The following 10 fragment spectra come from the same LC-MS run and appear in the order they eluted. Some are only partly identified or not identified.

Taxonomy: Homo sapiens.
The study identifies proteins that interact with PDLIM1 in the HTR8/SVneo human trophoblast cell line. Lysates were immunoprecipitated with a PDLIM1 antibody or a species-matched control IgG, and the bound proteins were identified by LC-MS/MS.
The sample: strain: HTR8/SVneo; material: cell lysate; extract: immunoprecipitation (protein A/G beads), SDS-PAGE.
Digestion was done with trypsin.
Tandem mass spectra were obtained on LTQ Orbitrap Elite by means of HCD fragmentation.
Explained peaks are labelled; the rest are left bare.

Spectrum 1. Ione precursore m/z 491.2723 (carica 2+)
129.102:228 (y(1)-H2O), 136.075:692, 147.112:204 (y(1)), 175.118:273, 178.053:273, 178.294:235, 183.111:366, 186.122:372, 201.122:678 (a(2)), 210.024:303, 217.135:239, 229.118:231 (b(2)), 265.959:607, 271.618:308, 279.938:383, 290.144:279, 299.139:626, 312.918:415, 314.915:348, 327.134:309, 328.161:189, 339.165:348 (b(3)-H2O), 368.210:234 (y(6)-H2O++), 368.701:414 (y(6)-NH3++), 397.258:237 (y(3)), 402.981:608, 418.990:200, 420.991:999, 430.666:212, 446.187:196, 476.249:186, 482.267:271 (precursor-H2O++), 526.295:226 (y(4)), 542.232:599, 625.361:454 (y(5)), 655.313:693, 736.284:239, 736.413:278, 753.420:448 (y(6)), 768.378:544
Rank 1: EVQVEHIK
ID confidence: 80%

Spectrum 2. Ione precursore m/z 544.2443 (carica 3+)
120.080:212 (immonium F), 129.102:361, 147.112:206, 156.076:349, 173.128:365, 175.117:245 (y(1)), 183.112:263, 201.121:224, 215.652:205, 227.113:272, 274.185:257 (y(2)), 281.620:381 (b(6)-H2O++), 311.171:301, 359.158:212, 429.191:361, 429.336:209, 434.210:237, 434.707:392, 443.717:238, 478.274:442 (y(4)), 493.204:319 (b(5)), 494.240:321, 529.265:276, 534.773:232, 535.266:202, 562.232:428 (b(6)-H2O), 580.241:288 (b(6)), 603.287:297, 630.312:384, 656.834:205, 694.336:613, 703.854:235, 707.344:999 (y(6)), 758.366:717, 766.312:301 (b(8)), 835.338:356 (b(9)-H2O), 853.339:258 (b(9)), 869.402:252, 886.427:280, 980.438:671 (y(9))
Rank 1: HSGPNSADSANDGFVR
ID confidence: 98%

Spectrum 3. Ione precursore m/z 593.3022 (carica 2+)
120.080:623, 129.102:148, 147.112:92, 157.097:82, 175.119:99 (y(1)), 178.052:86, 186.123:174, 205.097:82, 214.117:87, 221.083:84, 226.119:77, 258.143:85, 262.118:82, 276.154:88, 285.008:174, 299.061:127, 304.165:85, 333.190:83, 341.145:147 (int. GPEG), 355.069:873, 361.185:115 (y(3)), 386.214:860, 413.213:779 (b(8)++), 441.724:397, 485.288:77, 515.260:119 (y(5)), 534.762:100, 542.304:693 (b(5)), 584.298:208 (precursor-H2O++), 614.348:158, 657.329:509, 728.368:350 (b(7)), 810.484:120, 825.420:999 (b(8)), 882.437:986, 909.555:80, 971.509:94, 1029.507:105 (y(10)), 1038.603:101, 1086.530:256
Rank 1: RKAADEGPEGR
ID confidence: 85%

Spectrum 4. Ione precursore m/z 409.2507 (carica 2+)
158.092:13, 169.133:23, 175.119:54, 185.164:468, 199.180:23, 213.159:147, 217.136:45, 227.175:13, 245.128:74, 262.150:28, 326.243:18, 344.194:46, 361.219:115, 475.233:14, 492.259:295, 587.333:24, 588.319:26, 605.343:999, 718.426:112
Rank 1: unassigned

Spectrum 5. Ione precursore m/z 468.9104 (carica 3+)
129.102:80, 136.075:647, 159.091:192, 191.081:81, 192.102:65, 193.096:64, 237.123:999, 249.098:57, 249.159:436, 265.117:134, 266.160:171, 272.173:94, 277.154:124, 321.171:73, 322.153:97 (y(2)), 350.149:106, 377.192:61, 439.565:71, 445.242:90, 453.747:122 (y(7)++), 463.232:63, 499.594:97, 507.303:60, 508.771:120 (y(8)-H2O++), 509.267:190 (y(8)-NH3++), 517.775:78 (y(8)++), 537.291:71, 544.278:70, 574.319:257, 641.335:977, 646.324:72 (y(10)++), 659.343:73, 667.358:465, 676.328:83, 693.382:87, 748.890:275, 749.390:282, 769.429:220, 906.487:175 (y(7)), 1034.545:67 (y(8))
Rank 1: LEQQKQTVQM[Oxidation]R
ID confidence: 85%

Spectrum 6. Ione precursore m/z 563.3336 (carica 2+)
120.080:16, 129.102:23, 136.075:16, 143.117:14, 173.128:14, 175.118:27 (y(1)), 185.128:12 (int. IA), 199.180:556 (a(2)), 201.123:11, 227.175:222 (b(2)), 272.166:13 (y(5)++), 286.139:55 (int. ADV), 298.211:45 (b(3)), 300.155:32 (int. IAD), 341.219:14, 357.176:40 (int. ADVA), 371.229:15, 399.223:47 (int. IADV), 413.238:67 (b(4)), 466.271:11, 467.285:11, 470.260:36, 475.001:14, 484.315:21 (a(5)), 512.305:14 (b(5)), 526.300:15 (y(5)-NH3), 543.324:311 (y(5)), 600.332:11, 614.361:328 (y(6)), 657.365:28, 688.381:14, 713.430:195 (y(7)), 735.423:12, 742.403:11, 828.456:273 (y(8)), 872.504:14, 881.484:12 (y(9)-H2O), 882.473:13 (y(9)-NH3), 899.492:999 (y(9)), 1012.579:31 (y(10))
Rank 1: LIADVAPSAIR
ID confidence: 99%

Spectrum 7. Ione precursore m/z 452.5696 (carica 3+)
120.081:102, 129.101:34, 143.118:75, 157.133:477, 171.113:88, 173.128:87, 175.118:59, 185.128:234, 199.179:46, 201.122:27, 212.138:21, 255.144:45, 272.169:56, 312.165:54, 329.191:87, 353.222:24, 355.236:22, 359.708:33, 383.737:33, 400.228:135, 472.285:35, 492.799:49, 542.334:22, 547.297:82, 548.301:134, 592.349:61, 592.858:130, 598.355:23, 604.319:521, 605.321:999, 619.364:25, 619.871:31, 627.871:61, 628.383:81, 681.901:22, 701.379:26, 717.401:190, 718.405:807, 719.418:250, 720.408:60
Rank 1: unidentified
A peptide near this m/z would explain some peaks: ALIGFAGPR, charge 2, m/z 451.26; its peaks: y(1) 175.12, b(2) 185.13, y(2) 272.17, y(3) 329.19, b(4) 355.24, y(4) 400.23, y(5) 547.30, y(6) 604.32, y(7) 717.40

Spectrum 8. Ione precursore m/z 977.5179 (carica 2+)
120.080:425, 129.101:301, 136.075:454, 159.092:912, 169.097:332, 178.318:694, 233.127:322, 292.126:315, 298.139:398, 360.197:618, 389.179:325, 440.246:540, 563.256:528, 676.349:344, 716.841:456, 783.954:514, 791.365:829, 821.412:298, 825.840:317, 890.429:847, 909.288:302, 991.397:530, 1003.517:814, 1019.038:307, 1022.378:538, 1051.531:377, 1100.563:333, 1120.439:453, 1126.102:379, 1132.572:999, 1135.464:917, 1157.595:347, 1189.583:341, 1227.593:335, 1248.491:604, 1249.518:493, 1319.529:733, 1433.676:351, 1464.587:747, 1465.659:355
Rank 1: unidentified

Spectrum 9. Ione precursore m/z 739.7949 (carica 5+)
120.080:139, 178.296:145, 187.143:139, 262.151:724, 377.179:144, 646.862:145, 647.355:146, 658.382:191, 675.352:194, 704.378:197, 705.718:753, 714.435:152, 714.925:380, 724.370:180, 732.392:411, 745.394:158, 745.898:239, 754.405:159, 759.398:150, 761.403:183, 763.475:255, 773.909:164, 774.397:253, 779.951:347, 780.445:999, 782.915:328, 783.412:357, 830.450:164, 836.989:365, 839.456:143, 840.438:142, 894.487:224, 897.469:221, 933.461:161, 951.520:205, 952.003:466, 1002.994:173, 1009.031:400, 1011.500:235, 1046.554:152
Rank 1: no peptide assigned

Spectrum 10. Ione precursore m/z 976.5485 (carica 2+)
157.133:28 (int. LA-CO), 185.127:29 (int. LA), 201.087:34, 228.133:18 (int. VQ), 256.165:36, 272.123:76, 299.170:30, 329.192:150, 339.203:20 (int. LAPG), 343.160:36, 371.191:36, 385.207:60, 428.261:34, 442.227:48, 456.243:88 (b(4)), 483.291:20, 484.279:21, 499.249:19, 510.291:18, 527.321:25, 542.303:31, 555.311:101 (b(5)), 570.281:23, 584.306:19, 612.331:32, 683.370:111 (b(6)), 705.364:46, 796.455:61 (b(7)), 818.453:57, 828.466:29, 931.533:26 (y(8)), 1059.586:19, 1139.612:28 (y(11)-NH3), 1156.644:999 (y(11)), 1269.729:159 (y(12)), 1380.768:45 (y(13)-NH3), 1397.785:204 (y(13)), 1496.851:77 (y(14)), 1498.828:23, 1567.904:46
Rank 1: MARPVQLAPGSLALVLC[Carbamidomethyl]R
ID confidence: 80%
Other contenders: MARPVQLPAGSLALVLC[Carbamidomethyl]R 10%
These differ by one swap of neighbours.